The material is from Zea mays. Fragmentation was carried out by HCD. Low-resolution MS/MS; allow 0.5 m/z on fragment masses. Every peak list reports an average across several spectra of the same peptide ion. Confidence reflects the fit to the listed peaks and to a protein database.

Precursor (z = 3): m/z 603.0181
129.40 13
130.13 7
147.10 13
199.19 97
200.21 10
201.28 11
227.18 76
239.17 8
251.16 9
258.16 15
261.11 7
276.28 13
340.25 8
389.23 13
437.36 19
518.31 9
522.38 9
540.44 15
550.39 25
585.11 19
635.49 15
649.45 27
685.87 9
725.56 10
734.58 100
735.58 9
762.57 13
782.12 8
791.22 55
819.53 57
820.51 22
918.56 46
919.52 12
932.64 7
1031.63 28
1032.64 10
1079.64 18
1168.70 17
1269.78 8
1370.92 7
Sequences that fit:
#1 LLLPTTHLVGLMEIEK - high, 99%
Modified residues: none | Matched intensity: 84% | Backbone bonds with an ion: 14 of 15 | Residues whose order the peaks leave open: none
Fragment annotation:
129.40 13 ?
130.13 7 y1-17
147.10 13 y1
199.19 97 a2
200.21 10 ?
201.28 11 ?
227.18 76 b2
239.17 8 ?
251.16 9 ?
258.16 15 y2-18
261.11 7 ?
276.28 13 y2
340.25 8 b3
389.23 13 y3
437.36 19 b4
518.31 9 y4
522.38 9 ?
540.44 15 ?
550.39 25 ?
585.11 19 y10^2+
635.49 15 y11^2+
649.45 27 y5
685.87 9 y12^2+
725.56 10 y13-18^2+
734.58 100 y13^2+
735.58 9 ?
762.57 13 y6
782.12 8 y14-18^2+
791.22 55 y14^2+
819.53 57 y7
820.51 22 y7 M+1
918.56 46 y8
919.52 12 y8 M+1
932.64 7 ?
1031.63 28 y9
1032.64 10 y9 M+1
1079.64 18 ?
1168.70 17 y10
1269.78 8 y11
1370.92 7 y12